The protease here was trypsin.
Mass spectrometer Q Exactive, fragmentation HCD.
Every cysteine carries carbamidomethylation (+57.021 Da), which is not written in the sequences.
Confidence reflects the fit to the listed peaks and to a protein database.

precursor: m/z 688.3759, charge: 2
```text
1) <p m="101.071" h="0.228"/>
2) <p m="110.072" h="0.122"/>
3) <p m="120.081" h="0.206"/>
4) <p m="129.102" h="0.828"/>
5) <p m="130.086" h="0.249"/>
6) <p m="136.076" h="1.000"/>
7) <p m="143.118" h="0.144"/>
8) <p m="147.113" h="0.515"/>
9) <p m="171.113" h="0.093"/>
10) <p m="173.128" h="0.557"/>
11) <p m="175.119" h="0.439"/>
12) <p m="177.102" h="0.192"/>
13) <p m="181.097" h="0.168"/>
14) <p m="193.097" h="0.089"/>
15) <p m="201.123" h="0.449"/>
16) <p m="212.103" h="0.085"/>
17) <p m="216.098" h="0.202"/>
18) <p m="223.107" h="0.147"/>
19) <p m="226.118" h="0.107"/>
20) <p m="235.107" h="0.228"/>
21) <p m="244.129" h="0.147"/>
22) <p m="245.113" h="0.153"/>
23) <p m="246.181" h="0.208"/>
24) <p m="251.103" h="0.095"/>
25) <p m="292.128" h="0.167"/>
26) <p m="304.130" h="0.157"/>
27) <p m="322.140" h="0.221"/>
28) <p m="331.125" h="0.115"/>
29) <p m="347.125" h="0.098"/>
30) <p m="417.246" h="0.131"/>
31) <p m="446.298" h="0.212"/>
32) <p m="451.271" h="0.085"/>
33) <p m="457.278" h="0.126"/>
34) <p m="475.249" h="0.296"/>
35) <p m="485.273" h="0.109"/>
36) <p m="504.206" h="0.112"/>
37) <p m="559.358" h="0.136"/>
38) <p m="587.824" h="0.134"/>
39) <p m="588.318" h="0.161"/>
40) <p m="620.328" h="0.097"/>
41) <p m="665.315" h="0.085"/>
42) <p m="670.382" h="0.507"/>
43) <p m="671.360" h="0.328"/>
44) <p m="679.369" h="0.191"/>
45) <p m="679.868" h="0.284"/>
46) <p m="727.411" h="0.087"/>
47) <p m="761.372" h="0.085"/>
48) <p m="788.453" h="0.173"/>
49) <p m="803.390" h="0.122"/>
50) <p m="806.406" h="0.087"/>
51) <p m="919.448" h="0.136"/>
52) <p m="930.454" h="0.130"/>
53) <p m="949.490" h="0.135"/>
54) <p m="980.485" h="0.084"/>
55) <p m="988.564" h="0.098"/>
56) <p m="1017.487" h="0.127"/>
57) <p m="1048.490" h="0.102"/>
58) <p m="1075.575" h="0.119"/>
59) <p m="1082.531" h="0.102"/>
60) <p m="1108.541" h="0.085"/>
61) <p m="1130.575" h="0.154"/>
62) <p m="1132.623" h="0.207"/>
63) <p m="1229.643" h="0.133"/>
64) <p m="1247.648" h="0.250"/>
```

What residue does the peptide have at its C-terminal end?
K, that is, lysine.

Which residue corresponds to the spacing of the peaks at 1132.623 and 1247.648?
The observed gap, 115.025, agrees with the residue mass of aspartate (D), 115.027.

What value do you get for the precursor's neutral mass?
1374.737 Da, found by subtracting 1.00728 from the m/z and multiplying the difference by 2.

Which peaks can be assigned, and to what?
y1 147.113, y2 246.181, y4 446.298, y7 788.453, y9 988.564, y11 1132.623, y12 1247.648, b2 244.129, b9 930.454, b10 1017.487, b11 1130.575, b12 1229.643, y1-H2O 129.102, y1-NH3 130.086, b2-H2O 226.118, precursor-H2O++ 679.369, precursor-NH3++ 679.868

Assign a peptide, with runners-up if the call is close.
KDGSTVNLDSLVK, 0.99

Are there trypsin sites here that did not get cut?
The chain stayed uncut after K1, which makes 1.